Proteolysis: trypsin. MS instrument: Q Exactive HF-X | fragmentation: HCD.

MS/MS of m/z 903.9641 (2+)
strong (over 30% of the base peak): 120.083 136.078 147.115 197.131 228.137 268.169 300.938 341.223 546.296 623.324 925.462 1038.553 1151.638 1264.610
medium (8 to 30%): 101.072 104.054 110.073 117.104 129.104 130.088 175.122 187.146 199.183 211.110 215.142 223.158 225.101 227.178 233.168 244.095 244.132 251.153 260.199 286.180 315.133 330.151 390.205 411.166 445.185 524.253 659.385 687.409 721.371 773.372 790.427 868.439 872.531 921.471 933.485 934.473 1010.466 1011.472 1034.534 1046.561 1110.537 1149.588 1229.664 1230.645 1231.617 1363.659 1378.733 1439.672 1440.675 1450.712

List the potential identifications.
ITAASVDDLMMIGVNEK (very high, 99%)

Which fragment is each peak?
| m/z | ion |
|---|---|
| 104.054 | imm M |
| 129.104 | y1-H2O |
| 130.088 | y1-NH3 |
| 147.115 | y1 |
| 187.146 | a2 |
| 197.131 | b2-H2O |
| 215.142 | b2 |
| 244.132 | internal TAA |
| 268.169 | b3-H2O |
| 286.180 | b3 |
| 390.205 | y3 |
| 546.296 | y5 |
| 659.385 | y6 |
| 773.372 | b8 |
| 790.427 | y7 |
| 868.439 | b9-H2O |
| 921.471 | y8 |
| 1034.534 | y9 |
| 1149.588 | y10 |
| 1264.610 | y11 |
| 1363.659 | y12 |
| 1450.712 | y13 |

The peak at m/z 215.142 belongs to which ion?
You are looking at b2 at m/z 215.142, which corresponds to the first 2 residues (IT), charge 1+.